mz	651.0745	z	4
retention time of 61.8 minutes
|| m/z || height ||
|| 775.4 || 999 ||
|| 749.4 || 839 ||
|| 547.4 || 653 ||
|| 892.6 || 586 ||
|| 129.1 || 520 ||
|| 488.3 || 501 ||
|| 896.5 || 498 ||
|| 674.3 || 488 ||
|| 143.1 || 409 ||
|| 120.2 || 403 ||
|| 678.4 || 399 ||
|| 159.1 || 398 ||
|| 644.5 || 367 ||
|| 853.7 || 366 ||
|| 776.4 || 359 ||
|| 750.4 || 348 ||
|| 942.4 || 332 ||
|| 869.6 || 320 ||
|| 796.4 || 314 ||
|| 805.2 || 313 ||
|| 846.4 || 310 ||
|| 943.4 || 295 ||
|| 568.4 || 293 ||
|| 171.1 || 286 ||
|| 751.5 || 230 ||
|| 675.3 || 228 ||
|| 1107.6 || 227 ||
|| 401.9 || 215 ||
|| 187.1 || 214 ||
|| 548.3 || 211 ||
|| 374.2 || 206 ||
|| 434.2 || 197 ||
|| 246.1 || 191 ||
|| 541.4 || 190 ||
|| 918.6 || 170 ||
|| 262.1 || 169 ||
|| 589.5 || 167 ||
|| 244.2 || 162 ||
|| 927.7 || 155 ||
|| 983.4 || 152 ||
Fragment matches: 120.2 imm F, 129.1 a1, 159.1 imm W, 246.1 y2, 374.2 y3, 434.2 b3, 488.3 y4, 541.4 b9^2, 547.4 b4, 548.3 b4+i, 674.3 y5, 675.3 y5+i, 678.4 b5, 749.4 b6, 750.4 b6+i, 775.4 y6, 776.4 y6+i, 796.4 y14^2, 805.2 b14^2, 846.4 y7, 853.7 y15^2, 869.6 b15-H2O^2, 896.5 b7, 1107.6 y9
Best candidate: RYNIMAFNAADKVNFATWNQAR (confidence 0.99)
Modifications: none
Backbone bonds with an ion: 15 of 21
From protein: General transcription factor IIF subunit 1 (Gtf2f1, Q3THK3)
Taxon: Mus musculus
Observed mass: 2600.269 Da
Order not fixed by the main ion series: R1-N3, A10-V13, A21-R22

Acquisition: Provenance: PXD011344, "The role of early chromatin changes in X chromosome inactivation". Species: Mus musculus. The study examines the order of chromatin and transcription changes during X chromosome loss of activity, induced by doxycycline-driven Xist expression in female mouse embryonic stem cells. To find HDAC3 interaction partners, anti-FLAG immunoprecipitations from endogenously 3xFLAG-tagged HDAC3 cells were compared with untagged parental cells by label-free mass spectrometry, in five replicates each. Digested with trypsin. Data were collected with HCD fragmentation on Orbitrap Fusion. Fragments were measured at unit resolution, so match them within 0.5 m/z.